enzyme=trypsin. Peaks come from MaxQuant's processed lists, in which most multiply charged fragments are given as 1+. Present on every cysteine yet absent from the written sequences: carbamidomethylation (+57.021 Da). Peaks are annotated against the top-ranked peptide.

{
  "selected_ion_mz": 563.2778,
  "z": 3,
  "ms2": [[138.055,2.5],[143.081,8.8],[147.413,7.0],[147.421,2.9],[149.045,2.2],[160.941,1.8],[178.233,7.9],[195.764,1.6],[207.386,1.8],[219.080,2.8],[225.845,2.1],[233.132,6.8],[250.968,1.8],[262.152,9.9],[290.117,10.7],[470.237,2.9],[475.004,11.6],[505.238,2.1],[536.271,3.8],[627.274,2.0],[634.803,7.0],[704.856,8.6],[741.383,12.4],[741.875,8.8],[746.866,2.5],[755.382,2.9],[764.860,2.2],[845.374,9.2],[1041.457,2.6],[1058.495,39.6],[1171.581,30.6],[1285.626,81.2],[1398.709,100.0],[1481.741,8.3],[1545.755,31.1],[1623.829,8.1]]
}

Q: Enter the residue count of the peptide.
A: 15 residues long.

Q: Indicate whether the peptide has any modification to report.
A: Yes, namely oxidation on M3.

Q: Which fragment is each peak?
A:
b2	143.081
int AM[+15.9949]	219.080
y2	262.152
b3	290.117
y4	505.238
y11-NH3++	634.803
y13-NH3++	764.860
y7	845.374
y9	1058.495
y10	1171.581
y11	1285.626
y12	1398.709
y13-CH4SO	1481.741
y13	1545.755

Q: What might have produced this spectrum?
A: AAM[+15.9949]LNLGRPNENESR - 99%

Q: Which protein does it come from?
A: DNA topoisomerase (LOC118271172, A0A9R0D763, Spodoptera frugiperda), residues 161 to 175; the same sequence is also encoded elsewhere (other genes: 2).

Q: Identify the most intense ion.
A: m/z 1398.709 represents y12, namely the last 12 residues (LNLGRPNENESR), charge 1+.

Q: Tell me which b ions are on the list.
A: b2 and b3.